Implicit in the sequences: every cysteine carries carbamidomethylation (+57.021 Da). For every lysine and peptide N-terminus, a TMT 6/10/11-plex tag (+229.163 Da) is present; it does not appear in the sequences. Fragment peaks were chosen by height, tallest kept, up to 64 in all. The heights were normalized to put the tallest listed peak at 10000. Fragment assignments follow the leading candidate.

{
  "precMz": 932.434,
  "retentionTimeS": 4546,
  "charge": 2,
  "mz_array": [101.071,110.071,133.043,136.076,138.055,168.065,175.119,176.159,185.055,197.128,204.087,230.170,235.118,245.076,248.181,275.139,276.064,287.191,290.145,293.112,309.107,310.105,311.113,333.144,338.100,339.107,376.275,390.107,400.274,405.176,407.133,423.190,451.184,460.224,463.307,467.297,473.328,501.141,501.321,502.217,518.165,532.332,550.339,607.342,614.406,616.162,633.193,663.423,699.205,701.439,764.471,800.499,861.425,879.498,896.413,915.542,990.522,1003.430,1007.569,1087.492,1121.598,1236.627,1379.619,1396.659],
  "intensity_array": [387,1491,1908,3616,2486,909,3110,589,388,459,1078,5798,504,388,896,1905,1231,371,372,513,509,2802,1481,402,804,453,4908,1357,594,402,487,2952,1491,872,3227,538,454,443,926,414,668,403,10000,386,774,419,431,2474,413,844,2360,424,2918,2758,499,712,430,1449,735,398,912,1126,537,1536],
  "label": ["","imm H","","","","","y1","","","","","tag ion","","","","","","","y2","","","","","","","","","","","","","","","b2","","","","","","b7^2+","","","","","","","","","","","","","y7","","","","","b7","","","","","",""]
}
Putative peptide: DDGSFHDPFPVMDR
Estimated probability: 0.90
PTMs: only the fixed ones
Molecular formula: C79[13C]4H119N20[15N]O26S
Share of listed intensity explained: 19%
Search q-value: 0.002
Protein: Complement component 4A (C4A, A0AAA9S3H4)
Protein positions: 1112-1125
Neutral mass: 1862.853 Da

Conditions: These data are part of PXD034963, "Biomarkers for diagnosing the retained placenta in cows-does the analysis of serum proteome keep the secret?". The biological material was derived from Bos taurus. Recorded for this sample: material: serum; time: 12-24 h after calving; mixed groups: retained placenta and physiologic puerperium samples plus pooled internal standard. Proteins were digested with trypsin. Source instrument: Q Exactive.